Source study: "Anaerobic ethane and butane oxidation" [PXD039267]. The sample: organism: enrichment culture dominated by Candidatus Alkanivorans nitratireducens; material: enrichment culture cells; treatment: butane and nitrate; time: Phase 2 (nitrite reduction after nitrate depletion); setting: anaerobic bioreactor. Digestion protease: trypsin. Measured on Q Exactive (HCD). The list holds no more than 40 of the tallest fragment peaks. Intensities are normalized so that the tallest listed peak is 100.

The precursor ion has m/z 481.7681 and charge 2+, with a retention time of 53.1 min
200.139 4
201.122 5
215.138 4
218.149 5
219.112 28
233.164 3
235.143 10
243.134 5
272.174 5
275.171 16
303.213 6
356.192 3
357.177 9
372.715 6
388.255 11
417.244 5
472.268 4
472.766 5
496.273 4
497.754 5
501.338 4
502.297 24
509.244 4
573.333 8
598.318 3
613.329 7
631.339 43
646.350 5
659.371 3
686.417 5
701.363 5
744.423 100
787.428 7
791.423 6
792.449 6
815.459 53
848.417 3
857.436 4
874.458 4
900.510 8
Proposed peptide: FAIDQLGAK - 99%
Molecular formula: C44H71N11O13 | Precursor error: -1.7 ppm | Cleavages seen: 6 of 8 | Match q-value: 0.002
Fragment ions: 744.42 -> y_7, 815.46 -> y_8, 631.34 -> y_6, 219.11 -> b_2, 275.17 -> y_3, 388.26 -> y_4, 357.18 -> internal IDQ, 613.33 -> y_6-H2O, 372.72 -> y_7 2+, 472.77 -> precursor-H2O 2+, 201.12 -> y_2-NH3, 218.15 -> y_2, 200.14 -> y_2-H2O